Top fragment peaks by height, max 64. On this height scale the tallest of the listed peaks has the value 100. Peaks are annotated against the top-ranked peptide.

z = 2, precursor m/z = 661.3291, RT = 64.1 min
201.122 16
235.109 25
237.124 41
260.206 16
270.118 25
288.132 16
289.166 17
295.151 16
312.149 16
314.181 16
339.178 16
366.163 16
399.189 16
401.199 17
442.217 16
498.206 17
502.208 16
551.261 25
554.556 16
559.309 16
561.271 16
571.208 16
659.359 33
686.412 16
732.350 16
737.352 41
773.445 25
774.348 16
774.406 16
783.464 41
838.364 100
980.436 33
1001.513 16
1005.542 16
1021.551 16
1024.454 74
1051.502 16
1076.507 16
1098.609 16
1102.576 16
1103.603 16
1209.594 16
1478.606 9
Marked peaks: {"y(2) +NR": 289.17, "y(4) +FD": 551.26, "y(7) +TAD": 838.36, "y(8) +W": 1024.45}
Possible peptides: {"IAIWTADFDNR": 0.90}
Modifications: none
Molecular formula: C60H88N16O18
Error: -2.0 ppm
Explained intensity: 22%
Bond coverage: 4 of 10
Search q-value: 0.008
Order not fixed by the main ion series: I1-I3, T5-D7, F8-D9, N10-R11

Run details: The sample under study is from Oncorhynchus mykiss. Conditions of this sample: material: posterior intestinal mucosa; treatment: Yersinia ruckeri biotype 1 (CSF007-82) bath exposure; time: 3 days post exposure; extract: FASP tryptic digest. The digesting enzyme was trypsin. MS instrument: TripleTOF 5600.